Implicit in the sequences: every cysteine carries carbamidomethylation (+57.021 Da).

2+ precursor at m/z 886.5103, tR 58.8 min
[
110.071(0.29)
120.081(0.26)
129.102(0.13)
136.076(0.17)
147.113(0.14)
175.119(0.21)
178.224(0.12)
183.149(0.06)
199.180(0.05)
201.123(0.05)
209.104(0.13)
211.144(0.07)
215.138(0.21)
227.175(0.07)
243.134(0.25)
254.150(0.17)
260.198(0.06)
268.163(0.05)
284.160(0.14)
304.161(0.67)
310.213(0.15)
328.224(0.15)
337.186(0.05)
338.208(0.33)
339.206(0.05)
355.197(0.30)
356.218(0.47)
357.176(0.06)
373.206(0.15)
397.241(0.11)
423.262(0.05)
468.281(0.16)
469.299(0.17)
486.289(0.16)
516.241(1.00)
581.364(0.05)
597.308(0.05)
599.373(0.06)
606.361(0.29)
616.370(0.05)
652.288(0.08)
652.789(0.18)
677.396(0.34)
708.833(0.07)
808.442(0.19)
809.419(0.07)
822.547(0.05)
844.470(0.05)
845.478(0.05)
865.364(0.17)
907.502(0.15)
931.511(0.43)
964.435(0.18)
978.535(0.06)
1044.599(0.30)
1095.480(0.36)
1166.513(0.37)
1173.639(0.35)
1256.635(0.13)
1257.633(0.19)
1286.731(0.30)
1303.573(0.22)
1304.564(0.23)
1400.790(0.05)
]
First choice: ASLTLLEISDLNELLK (99%)
Mods: none
Chemical formula: C79H138N18O27
Monoisotopic mass: 1770.9979 Da
Precursor error: +4.6 ppm
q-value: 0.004
Specificity: one end was not made by the enzyme
Fragment ions:
147.113	y1
260.198	y2
616.370	y5
844.470	y7
931.511	y8
1044.599	y9
1173.639	y10
1286.731	y11
373.206	b4
486.289	b5
599.373	b6
129.102	y1-18
254.150	b3-18
355.197	b4-18
468.281	b5-18
581.364	b6-18
310.213	internal LTL-18
328.224	internal LTL
338.208	internal LLE-18
356.218	internal LLE
357.176	internal LNE
469.299	internal LLEI
339.206	internal LLE-18+i
845.478	y7+i

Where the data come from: Recorded for this sample: run type: standard; material: synthetic tryptic peptide pool. These are HCD spectra acquired on Orbitrap Fusion ETD. The sample consists of synthetic peptides.